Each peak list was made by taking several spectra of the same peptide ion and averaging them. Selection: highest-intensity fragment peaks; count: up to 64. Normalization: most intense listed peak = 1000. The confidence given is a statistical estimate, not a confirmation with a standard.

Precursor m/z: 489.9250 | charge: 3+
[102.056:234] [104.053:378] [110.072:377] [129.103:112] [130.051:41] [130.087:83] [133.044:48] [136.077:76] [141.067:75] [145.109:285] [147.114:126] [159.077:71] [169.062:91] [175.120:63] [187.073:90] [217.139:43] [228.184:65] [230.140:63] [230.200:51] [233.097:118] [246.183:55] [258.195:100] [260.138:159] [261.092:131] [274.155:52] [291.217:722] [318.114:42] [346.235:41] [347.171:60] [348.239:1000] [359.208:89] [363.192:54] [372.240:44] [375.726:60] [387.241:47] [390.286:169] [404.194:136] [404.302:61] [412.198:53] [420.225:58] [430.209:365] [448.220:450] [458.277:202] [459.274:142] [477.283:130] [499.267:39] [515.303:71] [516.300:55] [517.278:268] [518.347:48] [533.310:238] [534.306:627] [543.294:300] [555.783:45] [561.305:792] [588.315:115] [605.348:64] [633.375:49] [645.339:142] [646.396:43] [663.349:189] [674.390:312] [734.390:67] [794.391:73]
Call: [iTRAQ4plex]-DSTLIMEGEGK[iTRAQ4plex]
Probability correct: 99%
Modified residues: an iTRAQ 4-plex tag on the N-terminus and an iTRAQ 4-plex tag on K11 | Calculated monoisotopic mass: 1466.7530 Da | Explained intensity: 74% | Cleavages seen: 10 of 10
Marked peaks: 102.056 (E immonium); 104.053 (M immonium); 145.109 (cleaved tag); 159.077 (int EG-CO); 169.062 (int EG-H2O); 187.073 (int EG); 230.140 (y3-H2O^2); 233.097 (int ME-CO); 260.138 (b1); 261.092 (int ME); 291.217 (y1); 318.114 (int MEG); 347.171 (b2); 348.239 (y2); 420.225 (a3); 430.209 (b3-H2O); 448.220 (b3); 459.274 (y3-H2O); 477.283 (y3); 516.300 (y4-H2O); 517.278 (y4-NH3); 533.310 (a4); 534.306 (y4); 543.294 (b4-H2O); 561.305 (b4); 645.339 (y5-H2O); 646.396 (a5); 663.349 (y5); 674.390 (b5); 734.390 (precursor^2); 794.391 (y6)

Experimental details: The analysed material came from Plasmodium falciparum. The experiment used HCD for fragmentation.